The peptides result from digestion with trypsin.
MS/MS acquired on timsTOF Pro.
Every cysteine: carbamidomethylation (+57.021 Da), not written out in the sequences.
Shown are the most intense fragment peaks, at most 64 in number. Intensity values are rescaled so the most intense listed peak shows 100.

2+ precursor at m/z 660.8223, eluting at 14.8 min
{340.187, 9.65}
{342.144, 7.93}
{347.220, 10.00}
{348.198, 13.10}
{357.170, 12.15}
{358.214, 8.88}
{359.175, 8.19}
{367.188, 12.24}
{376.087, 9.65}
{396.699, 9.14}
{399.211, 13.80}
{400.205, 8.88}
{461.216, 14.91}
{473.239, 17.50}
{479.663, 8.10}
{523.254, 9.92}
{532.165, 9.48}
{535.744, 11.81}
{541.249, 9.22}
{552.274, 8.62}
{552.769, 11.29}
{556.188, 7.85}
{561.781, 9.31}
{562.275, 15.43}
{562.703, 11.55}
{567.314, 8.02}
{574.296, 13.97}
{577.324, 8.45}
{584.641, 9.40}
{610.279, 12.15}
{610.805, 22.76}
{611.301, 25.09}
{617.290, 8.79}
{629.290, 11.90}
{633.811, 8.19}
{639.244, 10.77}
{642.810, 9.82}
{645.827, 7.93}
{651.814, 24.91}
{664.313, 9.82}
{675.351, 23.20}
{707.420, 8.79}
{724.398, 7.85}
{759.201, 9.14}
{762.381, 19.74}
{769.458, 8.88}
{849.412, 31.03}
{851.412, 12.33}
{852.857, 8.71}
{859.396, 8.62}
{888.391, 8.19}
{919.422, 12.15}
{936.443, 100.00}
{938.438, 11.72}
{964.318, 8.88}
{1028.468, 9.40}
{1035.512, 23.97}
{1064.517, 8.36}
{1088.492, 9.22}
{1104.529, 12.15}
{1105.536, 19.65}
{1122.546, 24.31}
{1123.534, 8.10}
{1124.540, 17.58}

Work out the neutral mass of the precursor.
1319.630 Da, which is the difference m/z − 1.00728 multiplied by 2.

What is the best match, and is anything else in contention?
TPSVSSSLYSHR
Match confidence: confident, 99%
Runners-up: none in contention

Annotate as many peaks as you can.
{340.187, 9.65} [?]
{342.144, 7.93} [?]
{347.220, 10.00} [?]
{348.198, 13.10} [?]
{357.170, 12.15} [?]
{358.214, 8.88} [?]
{359.175, 8.19} [?]
{367.188, 12.24} [b4-H2O]
{376.087, 9.65} [?]
{396.699, 9.14} [?]
{399.211, 13.80} [y3]
{400.205, 8.88} [?]
{461.216, 14.91} [?]
{473.239, 17.50} [?]
{479.663, 8.10} [?]
{523.254, 9.92} [?]
{532.165, 9.48} [?]
{535.744, 11.81} [?]
{541.249, 9.22} [b6-H2O]
{552.274, 8.62} [?]
{552.769, 11.29} [y10-H2O++]
{556.188, 7.85} [?]
{561.781, 9.31} [y10++]
{562.275, 15.43} [y4]
{562.703, 11.55} [?]
{567.314, 8.02} [?]
{574.296, 13.97} [?]
{577.324, 8.45} [?]
{584.641, 9.40} [?]
{610.279, 12.15} [?]
{610.805, 22.76} [?]
{611.301, 25.09} [?]
{617.290, 8.79} [?]
{629.290, 11.90} [?]
{633.811, 8.19} [?]
{639.244, 10.77} [?]
{642.810, 9.82} [?]
{645.827, 7.93} [?]
{651.814, 24.91} [precursor-H2O++]
{664.313, 9.82} [?]
{675.351, 23.20} [y5]
{707.420, 8.79} [?]
{724.398, 7.85} [?]
{759.201, 9.14} [?]
{762.381, 19.74} [y6]
{769.458, 8.88} [?]
{849.412, 31.03} [y7]
{851.412, 12.33} [?]
{852.857, 8.71} [?]
{859.396, 8.62} [?]
{888.391, 8.19} [?]
{919.422, 12.15} [y8-NH3]
{936.443, 100.00} [y8]
{938.438, 11.72} [?]
{964.318, 8.88} [?]
{1028.468, 9.40} [?]
{1035.512, 23.97} [y9]
{1064.517, 8.36} [?]
{1088.492, 9.22} [?]
{1104.529, 12.15} [y10-H2O]
{1105.536, 19.65} [?]
{1122.546, 24.31} [y10]
{1123.534, 8.10} [?]
{1124.540, 17.58} [?]

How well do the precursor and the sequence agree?
Theoretical m/z 660.8308; mass error -12.8 ppm.